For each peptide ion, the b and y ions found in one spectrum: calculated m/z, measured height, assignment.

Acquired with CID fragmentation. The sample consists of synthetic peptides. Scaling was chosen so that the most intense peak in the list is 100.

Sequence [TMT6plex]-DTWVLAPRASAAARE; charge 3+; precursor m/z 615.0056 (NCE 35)
915.514 / 19 [b(6)]
844.477 / 100 [b(5)]
770.428 / 56 [b(13)²⁺]
749.910 / 74 [y(14)²⁺]
734.909 / 56 [b(12)²⁺]
731.393 / 59 [b(4)]
699.386 / 37 [y(13)²⁺]
675.342 / 19 [y(7)]
663.872 / 7 [b(10)²⁺]
632.324 / 19 [b(3)]
606.346 / 4 [y(12)²⁺]
604.305 / 11 [y(6)]
584.837 / 19 [b(8)²⁺]
556.812 / 22 [y(11)²⁺]
517.273 / 4 [y(5)]
500.270 / 7 [y(10)²⁺]
464.752 / 11 [y(9)²⁺]
446.245 / 7 [b(2)]
345.197 / 11 [b(1)]

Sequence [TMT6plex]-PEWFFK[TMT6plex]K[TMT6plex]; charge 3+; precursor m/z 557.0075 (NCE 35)
1342.792 / 2 [y(6)]
1213.750 / 2 [y(5)]
1027.670 / 7 [y(4)]
936.482 / 4 [b(5)]
880.602 / 9 [y(3)]
789.413 / 14 [b(4)]
733.534 / 11 [y(2)]
671.900 / 24 [y(6)²⁺]
647.373 / 30 [b(6)²⁺]
642.345 / 14 [b(3)]
607.379 / 100 [y(5)²⁺]
514.339 / 43 [y(4)²⁺]
456.266 / 54 [b(2)]
440.805 / 29 [y(3)²⁺]
376.276 / 33 [y(1)]
367.270 / 6 [y(2)²⁺]

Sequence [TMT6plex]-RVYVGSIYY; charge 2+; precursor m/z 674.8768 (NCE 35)
1167.672 / 10 [b(8)]
1004.609 / 65 [b(7)]
891.525 / 22 [b(6)]
804.493 / 4 [b(5)]
747.471 / 7 [b(4)]
648.403 / 4 [b(3)]
584.340 / 100 [b(8)²⁺]
502.808 / 68 [b(7)²⁺]
485.340 / 2 [b(2)]
446.266 / 25 [b(6)²⁺]
402.750 / 1 [b(5)²⁺]
386.271 / 3 [b(1)]
374.239 / 2 [b(4)²⁺]
345.145 / 20 [y(2)]

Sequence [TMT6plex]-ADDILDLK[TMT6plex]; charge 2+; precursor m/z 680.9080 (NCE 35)
1060.609 / 8 [y(7)]
985.540 / 14 [b(7)]
945.582 / 20 [y(6)]
872.456 / 100 [b(6)]
830.555 / 43 [y(5)]
757.429 / 12 [b(5)]
717.471 / 13 [y(4)]
644.345 / 16 [b(4)]
604.387 / 16 [y(3)]
531.261 / 59 [b(3)]
530.808 / 7 [y(7)²⁺]
489.360 / 96 [y(2)]
473.295 / 4 [y(6)²⁺]
416.234 / 20 [b(2)]
415.781 / 3 [y(5)²⁺]
376.276 / 23 [y(1)]
359.239 / 2 [y(4)²⁺]
301.207 / 6 [b(1)]